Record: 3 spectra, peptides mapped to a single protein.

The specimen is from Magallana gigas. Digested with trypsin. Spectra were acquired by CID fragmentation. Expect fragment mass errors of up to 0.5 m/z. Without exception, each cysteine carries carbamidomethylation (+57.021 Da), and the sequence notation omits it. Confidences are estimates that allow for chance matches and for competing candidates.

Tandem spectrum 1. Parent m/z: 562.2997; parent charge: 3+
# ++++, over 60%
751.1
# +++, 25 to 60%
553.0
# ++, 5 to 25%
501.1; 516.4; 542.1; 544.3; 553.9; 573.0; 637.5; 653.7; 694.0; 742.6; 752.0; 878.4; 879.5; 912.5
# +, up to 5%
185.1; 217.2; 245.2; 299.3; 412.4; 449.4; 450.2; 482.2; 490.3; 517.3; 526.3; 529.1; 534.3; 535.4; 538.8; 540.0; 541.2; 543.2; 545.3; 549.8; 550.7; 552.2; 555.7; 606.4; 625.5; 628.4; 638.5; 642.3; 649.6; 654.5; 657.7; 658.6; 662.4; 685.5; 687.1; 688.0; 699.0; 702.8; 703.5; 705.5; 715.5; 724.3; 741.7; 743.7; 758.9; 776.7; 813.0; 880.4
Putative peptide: ALNLELGQLEDERGK
Match probability: 0.99
Other possibilities: none in contention
Assigned peaks:
ion	m/z
b2	185.1
b3	299.3
b4	412.4
y9²⁺	516.4
y10²⁺	573.0
y11²⁺	637.5
y12²⁺	694.0
y13²⁺	751.1

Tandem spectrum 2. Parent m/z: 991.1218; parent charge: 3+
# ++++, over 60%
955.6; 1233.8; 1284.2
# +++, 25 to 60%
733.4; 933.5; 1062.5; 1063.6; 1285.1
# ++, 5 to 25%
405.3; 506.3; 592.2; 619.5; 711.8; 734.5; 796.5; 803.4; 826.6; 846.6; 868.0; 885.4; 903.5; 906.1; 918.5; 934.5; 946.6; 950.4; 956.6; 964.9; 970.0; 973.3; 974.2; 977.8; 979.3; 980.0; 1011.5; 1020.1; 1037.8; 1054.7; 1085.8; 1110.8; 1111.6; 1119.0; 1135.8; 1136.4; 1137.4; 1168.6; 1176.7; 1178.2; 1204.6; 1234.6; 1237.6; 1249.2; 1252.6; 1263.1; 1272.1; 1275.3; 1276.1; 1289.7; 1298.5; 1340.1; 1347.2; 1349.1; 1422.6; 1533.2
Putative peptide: VSELYDNEWTNAMENLESLNITEEK
Match probability: 0.99
Other possibilities: none in contention
Assigned peaks:
ion	m/z
y3	405.3
y4	506.3
b5	592.2
b12²⁺	711.8
y6	733.4
y6 M+1	734.5
b7-H2O	803.4
y7	846.6
y15²⁺	868.0
y16²⁺	918.5
y8	933.5
y8 M+1	934.5
b16-H2O²⁺	946.6
b8	950.4
b16²⁺	955.6
y17²⁺	1011.5
b17²⁺	1020.1
b18-H2O²⁺	1054.7
y9	1062.5
b9	1136.4
b21²⁺	1233.8
b10	1237.6
y21-H2O²⁺	1263.1
y21²⁺	1272.1
b22-H2O²⁺	1275.3
b22²⁺	1284.2
y11	1289.7
b23²⁺	1349.1
b12	1422.6

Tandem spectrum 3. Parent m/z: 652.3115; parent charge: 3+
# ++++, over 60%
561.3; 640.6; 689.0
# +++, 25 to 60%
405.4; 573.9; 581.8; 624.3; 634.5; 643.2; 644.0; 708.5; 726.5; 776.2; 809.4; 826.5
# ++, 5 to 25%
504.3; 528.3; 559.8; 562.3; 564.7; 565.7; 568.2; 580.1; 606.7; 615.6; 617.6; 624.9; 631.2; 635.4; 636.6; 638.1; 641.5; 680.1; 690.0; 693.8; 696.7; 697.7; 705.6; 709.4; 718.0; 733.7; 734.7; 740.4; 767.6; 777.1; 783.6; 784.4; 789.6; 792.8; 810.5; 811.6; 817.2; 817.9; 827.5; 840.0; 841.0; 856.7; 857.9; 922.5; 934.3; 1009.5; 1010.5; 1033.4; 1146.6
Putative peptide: ELTDSGSDEVLTFGVTER
Match probability: 0.99
Other possibilities: none in contention
Assigned peaks:
ion	m/z
y7²⁺ or y3	405.4
y4	504.3
b5-H2O	528.3
y5	561.3
y5 M+1	562.3
b11²⁺	573.9
b12²⁺	624.3
b13-H2O²⁺	689.0
y13²⁺	705.6
y6	708.5
y6 M+1	709.4
b14²⁺	726.5
b15²⁺	776.2
y7	809.4
y7 M+1	810.5
b16²⁺	826.5
y8	922.5
b9	934.3
b10	1033.4
b11	1146.6

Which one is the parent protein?
Mitochondria-eating protein C-terminal domain-containing protein (A0A8W8KSA7).

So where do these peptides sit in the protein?
ELTDSGSDEVLTFGVTER (56-73), ALNLELGQLEDERGK (184-198), VSELYDNEWTNAMENLESLNITEEK (396-420).

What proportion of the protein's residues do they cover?
Out of 773 residues, 58; that is 8%.